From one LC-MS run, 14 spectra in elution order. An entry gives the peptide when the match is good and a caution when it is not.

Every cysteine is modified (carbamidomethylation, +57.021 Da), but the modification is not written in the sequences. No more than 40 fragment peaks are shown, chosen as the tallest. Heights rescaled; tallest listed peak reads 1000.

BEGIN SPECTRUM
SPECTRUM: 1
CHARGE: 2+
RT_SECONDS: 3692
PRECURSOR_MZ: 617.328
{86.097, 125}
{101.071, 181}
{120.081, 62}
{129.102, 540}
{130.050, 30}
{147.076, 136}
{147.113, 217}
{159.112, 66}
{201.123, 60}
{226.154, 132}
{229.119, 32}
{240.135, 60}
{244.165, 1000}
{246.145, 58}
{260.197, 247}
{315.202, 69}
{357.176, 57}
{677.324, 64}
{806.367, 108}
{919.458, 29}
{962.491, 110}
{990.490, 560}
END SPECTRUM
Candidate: EIYRN[Deamidated]EIAPK
Probability: 95%
From protein: Large ribosomal subunit protein uL5 (rplE, Q88QM3)
Organism: Pseudomonas putida
Neutral mass: 1232.641 Da
Peaks accounted for:
86.097 → imm(L/I)
129.102 → y1-H2O
147.113 → y1
226.154 → y2-H2O
244.165 → y2
315.202 → y3
677.324 → b5
806.367 → b6
919.458 → b7
962.491 → a8
990.490 → b8

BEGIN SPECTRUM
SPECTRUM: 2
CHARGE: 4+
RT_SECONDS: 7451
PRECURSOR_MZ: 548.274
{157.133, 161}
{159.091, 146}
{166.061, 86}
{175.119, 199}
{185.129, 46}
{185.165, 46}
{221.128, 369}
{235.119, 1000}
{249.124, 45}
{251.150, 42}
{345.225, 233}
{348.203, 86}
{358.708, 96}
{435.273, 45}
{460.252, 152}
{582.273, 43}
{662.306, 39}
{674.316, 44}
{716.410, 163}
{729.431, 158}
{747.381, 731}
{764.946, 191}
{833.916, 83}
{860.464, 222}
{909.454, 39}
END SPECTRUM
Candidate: GGTAVHPALATHWEVSDDGLR at M+1
Probability: 90%
From protein: ABC transporter substrate-binding protein (H0H12_24365, A0A7D5ZXS6)
Organism: Pseudomonas putida
Neutral mass: 2189.067 Da (M+1 peak)
Peaks accounted for:
159.091 → imm(W)
175.119 → y1
345.225 → y3
460.252 → y4
662.306 → y6
833.916 → y15(2+)

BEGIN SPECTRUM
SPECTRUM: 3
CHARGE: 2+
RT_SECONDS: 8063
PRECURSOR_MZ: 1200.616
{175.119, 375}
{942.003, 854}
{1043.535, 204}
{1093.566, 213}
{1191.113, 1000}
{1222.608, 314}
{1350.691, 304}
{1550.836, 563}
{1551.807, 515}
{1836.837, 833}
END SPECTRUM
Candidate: AIESDGFKSLKEGQTVSFVAER at M+2
Probability: 90%
From protein: Nucleic acid cold-shock chaperone (cspA-II, Q88K29)
Organism: Pseudomonas putida
Neutral mass: 2399.217 Da (M+2 peak)
Peaks accounted for:
175.119 → y1
942.003 → y17(2+)
1093.566 → y10
1191.113 → precursor-NH3(2+)
1222.608 → y11
1350.691 → y12
1550.836 → y14

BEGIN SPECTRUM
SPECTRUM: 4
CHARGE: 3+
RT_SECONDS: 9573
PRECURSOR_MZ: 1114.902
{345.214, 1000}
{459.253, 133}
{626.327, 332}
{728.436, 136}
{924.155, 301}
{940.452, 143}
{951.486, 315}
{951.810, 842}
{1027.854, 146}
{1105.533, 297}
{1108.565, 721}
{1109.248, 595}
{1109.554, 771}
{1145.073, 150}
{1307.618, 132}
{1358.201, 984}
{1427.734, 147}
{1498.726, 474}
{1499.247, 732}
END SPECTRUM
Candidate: LFVEHGQEIYN[Deamidated]GQIIGLNSRDNDLGVNPTK at M+1
Probability: 35%
Lower-ranked matches: LFVEHGQEIYNGQIIGLNSRDNDLGVNPTK at M+2, probability 10%; LFVEHGQEIYNGQIIGLNSRDN[Deamidated]DLGVNPTK at M+1, probability 5%
The 1 Da shift has two readings: isotope or deamidation.
Neutral mass: 3341.684 Da (M+1 peak)
Peaks accounted for (top candidate):
345.214 → y3
459.253 → y4
626.327 → b5
728.436 → y7
940.452 → b8
1108.565 → precursor-H2O(3+)
1145.073 → y21(2+)
1307.618 → b23(2+)
1498.726 → b13-H2O
1499.247 → b27(2+)

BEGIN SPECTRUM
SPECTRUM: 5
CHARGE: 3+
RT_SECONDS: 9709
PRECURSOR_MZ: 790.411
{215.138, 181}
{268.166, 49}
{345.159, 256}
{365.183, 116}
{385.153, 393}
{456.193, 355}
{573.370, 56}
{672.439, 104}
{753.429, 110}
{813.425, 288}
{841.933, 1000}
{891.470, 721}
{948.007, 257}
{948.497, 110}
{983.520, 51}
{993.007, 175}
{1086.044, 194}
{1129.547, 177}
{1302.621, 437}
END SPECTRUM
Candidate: ELCALVGPLISTSCNPGGRPAAK at M+1
Probability: 90%
From protein: Threonylcarbamoyl-AMP synthase (tsaC, Q88RQ9)
Organism: Pseudomonas putida
Neutral mass: 2368.211 Da (M+1 peak)
Peaks accounted for:
215.138 → a2
268.166 → internal GPL
345.159 → internal LCA
385.153 → b3-H2O
456.193 → b4-H2O
753.429 → y8
813.425 → y16(2+)
841.933 → y17(2+)
891.470 → y18(2+)
948.007 → y19(2+)
983.520 → y20(2+)
1302.621 → y13

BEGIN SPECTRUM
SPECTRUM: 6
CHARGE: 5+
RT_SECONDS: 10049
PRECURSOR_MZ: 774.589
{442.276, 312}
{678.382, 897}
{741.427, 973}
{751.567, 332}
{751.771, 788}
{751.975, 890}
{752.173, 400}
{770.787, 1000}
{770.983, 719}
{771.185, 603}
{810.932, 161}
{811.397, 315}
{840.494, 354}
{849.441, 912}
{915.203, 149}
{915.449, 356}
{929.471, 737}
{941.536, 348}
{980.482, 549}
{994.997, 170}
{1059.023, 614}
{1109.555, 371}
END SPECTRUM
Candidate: LPYQVQHDEHDAQACLEVIKADEVHTVDIAPAVR at M+2
Probability: 55%
Neutral mass: 3867.909 Da (M+2 peak)
Peaks accounted for:
442.276 → y4
741.427 → y7
751.567 → y33(5+)
751.771 → y33(5+) M+1
751.975 → y33(5+) M+2
752.173 → y33(5+) M+3
770.787 → precursor-NH3(5+)
770.983 → precursor-NH3(5+) M+1
771.185 → precursor-NH3(5+) M+2
810.932 → y15(2+)
840.494 → y8
941.536 → y9

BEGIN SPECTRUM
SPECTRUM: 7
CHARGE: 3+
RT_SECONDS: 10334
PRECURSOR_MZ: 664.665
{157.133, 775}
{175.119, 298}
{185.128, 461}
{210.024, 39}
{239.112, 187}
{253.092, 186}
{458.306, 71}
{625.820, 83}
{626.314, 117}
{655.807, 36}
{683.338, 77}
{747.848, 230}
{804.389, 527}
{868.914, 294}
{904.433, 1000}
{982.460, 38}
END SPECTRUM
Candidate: ALAELEDN[Ammonia-loss]FRYNDAVIR
Probability: 35%
Lower-ranked matches: ALAELEDNFRYN[Ammonia-loss]DAVIR, probability 35%
The site of the modification is ambiguous.
Neutral mass: 1990.973 Da
Peaks accounted for (top candidate):
157.133 → a2
175.119 → y1
185.128 → b2
458.306 → y4
625.820 → y10(2+)
683.338 → y11(2+)
747.848 → y12(2+)
804.389 → y13(2+)
868.914 → y14(2+)
904.433 → y15(2+)

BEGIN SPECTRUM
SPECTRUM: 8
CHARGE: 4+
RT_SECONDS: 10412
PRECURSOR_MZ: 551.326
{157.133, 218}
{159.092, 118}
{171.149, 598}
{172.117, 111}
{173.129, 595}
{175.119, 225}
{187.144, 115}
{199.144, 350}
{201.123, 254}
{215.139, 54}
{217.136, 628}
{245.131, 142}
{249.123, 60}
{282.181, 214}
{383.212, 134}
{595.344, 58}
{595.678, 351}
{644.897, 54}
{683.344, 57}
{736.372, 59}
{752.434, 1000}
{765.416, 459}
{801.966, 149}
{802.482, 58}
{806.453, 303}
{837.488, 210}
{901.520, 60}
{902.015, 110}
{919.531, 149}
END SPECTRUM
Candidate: VVTVQAVGGTGALKIGADFLKR at M+2
Probability: 90%
From protein: Aminotransferase (tyrB, Q88LG1)
Organism: Pseudomonas putida
Neutral mass: 2201.275 Da (M+2 peak)
Peaks accounted for:
171.149 → a2
173.129 → internal VT-CO
175.119 → y1
199.144 → b2
201.123 → internal VT
282.181 → b3-H2O
644.897 → y12(2+)
752.434 → y15(2+)
801.966 → y16(2+)
806.453 → y7
837.488 → y17(2+)
901.520 → y18(2+)
902.015 → y18(2+) M+1
919.531 → y8

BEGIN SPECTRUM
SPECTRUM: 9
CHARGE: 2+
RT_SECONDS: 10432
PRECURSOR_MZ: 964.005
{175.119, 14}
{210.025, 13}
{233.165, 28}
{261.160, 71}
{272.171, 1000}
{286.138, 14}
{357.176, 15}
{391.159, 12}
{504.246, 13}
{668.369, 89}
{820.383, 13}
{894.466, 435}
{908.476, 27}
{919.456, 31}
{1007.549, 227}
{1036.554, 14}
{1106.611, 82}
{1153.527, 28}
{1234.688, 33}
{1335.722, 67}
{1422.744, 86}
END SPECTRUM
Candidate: LGDAFSTQVLPEPIADPR at M+1
Probability: 99%
From protein: Protein nucleotidyltransferase YdiU (ydiU, Q88CW2)
Organism: Pseudomonas putida
Neutral mass: 1925.995 Da (M+1 peak)
Peaks accounted for:
175.119 → y1
272.171 → y2
286.138 → b3
357.176 → b4
391.159 → internal GDAF
504.246 → b5
668.369 → y6
820.383 → b8
894.466 → y8
919.456 → b9
1007.549 → y9
1106.611 → y10
1234.688 → y11
1335.722 → y12
1422.744 → y13

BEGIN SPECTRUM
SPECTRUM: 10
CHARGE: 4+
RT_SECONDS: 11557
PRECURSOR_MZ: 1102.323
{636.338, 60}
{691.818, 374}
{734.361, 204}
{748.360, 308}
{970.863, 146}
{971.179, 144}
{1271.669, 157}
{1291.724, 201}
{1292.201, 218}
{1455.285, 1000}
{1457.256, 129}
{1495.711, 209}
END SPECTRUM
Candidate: NYAEHAKELDNPIPTEPLLFIKPGSCVVPAEGGFKIPAER at M+2
Probability: 60%
Neutral mass: 4405.263 Da (M+2 peak)
Peaks accounted for:
636.338 → y12(2+)
691.818 → b12(2+)
748.360 → b13(2+)
1271.669 → y12
1455.285 → y27(2+)
1495.711 → b13

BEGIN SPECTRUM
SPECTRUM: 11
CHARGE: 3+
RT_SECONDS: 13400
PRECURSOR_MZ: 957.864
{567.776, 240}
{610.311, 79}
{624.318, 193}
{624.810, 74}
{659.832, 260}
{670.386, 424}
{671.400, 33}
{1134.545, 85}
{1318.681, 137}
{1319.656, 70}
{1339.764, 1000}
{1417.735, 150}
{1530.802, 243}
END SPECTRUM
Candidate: VASREEFVTDLAVIPEGATLVLQAGKR at M+2
Probability: 50%
Lower-ranked matches: VASREEFVTDIAVIPEGATLVLQAGKR at M+2, probability 10%
Mass alone cannot separate the I and L versions.
Neutral mass: 2870.570 Da (M+2 peak)
Peaks accounted for (top candidate):
567.776 → b10(2+)
624.318 → b11(2+)
659.832 → b12(2+)
670.386 → y13(2+)
1134.545 → b10
1318.681 → b12
1339.764 → y13
1417.735 → b13
1530.802 → b14

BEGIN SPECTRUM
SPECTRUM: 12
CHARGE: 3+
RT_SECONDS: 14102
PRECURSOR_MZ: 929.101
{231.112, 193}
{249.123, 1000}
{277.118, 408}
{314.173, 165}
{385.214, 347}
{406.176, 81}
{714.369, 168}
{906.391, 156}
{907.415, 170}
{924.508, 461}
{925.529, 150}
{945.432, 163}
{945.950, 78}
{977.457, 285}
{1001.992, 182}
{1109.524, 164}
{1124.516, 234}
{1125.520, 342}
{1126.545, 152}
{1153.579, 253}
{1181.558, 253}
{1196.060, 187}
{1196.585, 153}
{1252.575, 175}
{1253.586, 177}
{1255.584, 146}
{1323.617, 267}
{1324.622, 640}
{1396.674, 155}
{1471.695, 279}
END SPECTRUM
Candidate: EFFGSSQLSQFMDQNN[Deamidated]PLSEITHK
Probability: 55%
Lower-ranked matches: EFFGSSQLSQFMDQN[Deamidated]NPLSEITHK, probability 30%
The site of the modification is ambiguous.
From protein: DNA-directed RNA polymerase subunit beta (rpoB, Q88QP2)
Organism: Pseudomonas putida
Neutral mass: 2784.281 Da
Peaks accounted for (top candidate):
249.123 → a2
277.118 → b2
314.173 → y5(2+)
385.214 → y3
406.176 → b3-H2O
714.369 → y6
924.508 → y8
945.432 → y16(2+)
1001.992 → y17(2+)
1109.524 → y19(2+)
1153.579 → y10
1181.558 → y21(2+)
1396.674 → y12

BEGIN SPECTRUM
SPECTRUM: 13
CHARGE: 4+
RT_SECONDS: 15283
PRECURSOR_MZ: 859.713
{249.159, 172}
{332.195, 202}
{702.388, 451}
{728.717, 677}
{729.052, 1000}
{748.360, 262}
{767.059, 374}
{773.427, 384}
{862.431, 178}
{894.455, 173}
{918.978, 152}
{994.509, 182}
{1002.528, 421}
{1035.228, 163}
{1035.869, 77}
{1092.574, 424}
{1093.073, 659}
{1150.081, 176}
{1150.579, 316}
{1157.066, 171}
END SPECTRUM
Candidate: FALVDDVKVLEQQLLAAKDAHDELAGALAQSR at M+1
Probability: 60%
Neutral mass: 3434.823 Da (M+1 peak)
Peaks accounted for:
332.195 → b3
702.388 → y7
773.427 → y8
862.431 → y17(2+)
918.978 → y18(2+)
1035.228 → y29(3+)

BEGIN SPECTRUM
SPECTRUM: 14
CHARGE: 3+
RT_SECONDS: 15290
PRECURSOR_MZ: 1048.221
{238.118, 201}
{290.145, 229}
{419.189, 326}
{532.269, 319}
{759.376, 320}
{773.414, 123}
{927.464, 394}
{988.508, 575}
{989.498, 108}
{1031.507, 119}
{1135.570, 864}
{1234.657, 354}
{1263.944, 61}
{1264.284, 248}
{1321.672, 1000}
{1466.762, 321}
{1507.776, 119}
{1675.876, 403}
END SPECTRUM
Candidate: QAAVGGFQPAPLLDTPASVSVFSQQLLEDR at M+1
Probability: 90%
Neutral mass: 3141.641 Da (M+1 peak)
Peaks accounted for:
290.145 → y2
419.189 → y3
532.269 → y4
759.376 → b8
773.414 → y6
927.464 → b10
988.508 → y8
1135.570 → y9
1234.657 → y10
1321.672 → y11
1466.762 → b15
1507.776 → y13
1675.876 → y15

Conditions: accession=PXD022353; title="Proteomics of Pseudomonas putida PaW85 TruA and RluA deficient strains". The sample under study is from Pseudomonas putida KT2440. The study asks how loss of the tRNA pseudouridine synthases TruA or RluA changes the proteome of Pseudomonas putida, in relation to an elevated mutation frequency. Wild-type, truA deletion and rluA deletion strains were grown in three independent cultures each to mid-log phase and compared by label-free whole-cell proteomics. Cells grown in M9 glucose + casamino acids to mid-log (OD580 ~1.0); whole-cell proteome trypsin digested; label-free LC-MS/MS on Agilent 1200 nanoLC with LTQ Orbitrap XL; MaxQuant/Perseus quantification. Recorded for this sample: strain: PaW85 (KT2440 isogenic); material: whole cells; genotype: rluA deletion; medium: M9 glucose + casamino acids; time: mid-log phase. The peptides result from digestion with trypsin. Spectra from LTQ Orbitrap XL.